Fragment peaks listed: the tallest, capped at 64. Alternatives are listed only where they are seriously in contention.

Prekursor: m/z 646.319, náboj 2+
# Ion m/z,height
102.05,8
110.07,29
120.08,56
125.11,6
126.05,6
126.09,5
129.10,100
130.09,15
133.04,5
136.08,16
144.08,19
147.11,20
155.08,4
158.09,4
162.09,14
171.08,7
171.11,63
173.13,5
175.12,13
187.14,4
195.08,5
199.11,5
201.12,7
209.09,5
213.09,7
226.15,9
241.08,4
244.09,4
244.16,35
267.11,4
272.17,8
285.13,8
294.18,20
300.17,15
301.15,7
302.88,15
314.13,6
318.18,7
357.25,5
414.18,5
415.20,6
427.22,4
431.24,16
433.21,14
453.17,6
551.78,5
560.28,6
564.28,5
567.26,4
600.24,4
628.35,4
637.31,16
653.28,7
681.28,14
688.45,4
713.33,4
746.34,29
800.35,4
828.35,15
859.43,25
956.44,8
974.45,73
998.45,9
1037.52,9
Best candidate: [Acetyl]-FKDLGEEHFK (0.85); alternatively FK[Acetyl]DLGEEHFK (0.15)
The doubt is over which residue is modified.
Formula: C60H86N14O18
Calculated monoisotopic mass: 1290.6245 Da
Bonds covered: 8 of 9
Source protein: Albumin (ALB, P02769)
Protein positions: 35-44
Species: Bos taurus
Order taken from the database: G5-E6
Labelled peaks (best match):
| m/z | ion |
|---|---|
| 102.05 | imm. E |
| 110.07 | imm. H |
| 120.08 | imm. F |
| 129.10 | y1-H2O |
| 130.09 | y1-NH3 |
| 147.11 | y1 |
| 162.09 | a1 |
| 171.11 | LG internal |
| 267.11 | EH internal |
| 285.13 | HF internal |
| 294.18 | y2 |
| 300.17 | b2-H2O |
| 301.15 | b2-NH3 |
| 318.18 | b2 |
| 414.18 | EHF internal |
| 415.20 | b3-H2O |
| 431.24 | y3 |
| 433.21 | b3 |
| 453.17 | GEEH internal |
| 551.78 | y9^2 |
| 560.28 | y4 |
| 637.31 | prec-H2O^2 |
| 746.34 | y6 |
| 859.43 | y7 |
| 956.44 | y8-H2O |
| 974.45 | y8 |
| 998.45 | b8 |

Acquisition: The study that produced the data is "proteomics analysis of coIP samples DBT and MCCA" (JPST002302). Sample from Mus musculus. Sample conditions: treatment: anti-DBT antibody pull-down. Cleaved with trypsin. Acquisition: HCD on Q Exactive.